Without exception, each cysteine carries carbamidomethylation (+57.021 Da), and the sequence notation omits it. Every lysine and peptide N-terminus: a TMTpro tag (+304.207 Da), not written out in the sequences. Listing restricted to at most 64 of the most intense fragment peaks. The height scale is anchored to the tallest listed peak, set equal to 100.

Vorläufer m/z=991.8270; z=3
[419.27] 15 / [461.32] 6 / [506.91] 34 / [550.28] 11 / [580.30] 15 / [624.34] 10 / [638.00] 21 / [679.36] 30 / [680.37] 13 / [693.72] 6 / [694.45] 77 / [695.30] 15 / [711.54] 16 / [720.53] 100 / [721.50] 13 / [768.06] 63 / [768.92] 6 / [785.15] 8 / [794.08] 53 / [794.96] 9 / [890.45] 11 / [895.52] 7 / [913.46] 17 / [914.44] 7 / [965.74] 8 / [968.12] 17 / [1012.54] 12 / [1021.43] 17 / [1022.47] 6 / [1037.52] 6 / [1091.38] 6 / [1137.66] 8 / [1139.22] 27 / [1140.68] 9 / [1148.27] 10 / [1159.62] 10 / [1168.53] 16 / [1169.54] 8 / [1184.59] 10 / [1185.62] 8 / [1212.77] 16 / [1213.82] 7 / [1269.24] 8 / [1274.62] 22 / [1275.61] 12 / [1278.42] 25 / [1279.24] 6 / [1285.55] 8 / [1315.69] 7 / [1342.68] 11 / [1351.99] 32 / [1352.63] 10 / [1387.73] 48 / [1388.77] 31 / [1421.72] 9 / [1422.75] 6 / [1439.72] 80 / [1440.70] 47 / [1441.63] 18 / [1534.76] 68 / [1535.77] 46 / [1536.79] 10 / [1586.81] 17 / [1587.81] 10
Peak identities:
419.27	y3
550.28	y4
679.36	y5
1021.43	y8
1184.59	y9
1285.55	y10
1342.68	y11
1439.72	y12
720.53	y12++
1586.81	y13
794.08	y13++
461.32	b2
624.34	b3
913.46	b6
1012.54	b7
506.91	b7++
1159.62	b8
580.30	b8++
1274.62	b9
638.00	b9++
1387.73	b10
1534.76	b11
768.06	b11++
1148.27	b18++
1212.77	b19++
1278.42	b20++
1351.99	b21++
1421.72	y12-H2O
785.15	y13-H2O++
968.12	b15-H2O++
1139.22	b18-H2O++
1269.24	b20-H2O++
711.54	b4 or y12-H2O++
680.37	y5 M+1
914.44	b6 M+1
1022.47	y8 M+1
1185.62	y9 M+1
1275.61	b9 M+1
1388.77	b10 M+1
1422.75	y12-H2O M+1
1440.70	y12 M+1
1535.77	b11 M+1
1587.81	y13 M+1
Top hit: GVYSSDVFDIFPGTYQTLEMFPR (confidence 99%)
Modified residues: only the fixed ones | Elemental formula: C132[13C]7H202N28[15N]2O40S | Backbone bonds with an ion: 16 of 22 | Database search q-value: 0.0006 | Protein: Ceruloplasmin (CP, P00450) | Organism: Homo sapiens | Residues whose order the peaks leave open: G1-V2, S4-D6, Q16-L18, P22-R23

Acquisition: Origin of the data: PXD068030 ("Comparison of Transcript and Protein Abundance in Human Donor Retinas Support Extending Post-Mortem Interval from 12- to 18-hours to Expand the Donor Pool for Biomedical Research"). organism=Homo sapiens. Experimental condition: material: retina (macular punch inferior to fovea); mixed in multiplex: post-mortem interval 12 h and 18 h, 7 donors; fraction: high pH fraction 31% acetonitrile. Digestion: trypsin. For these measurements the instrument was Orbitrap Eclipse and fragmentation was done by CID. Expect fragment mass errors of up to 0.5 m/z.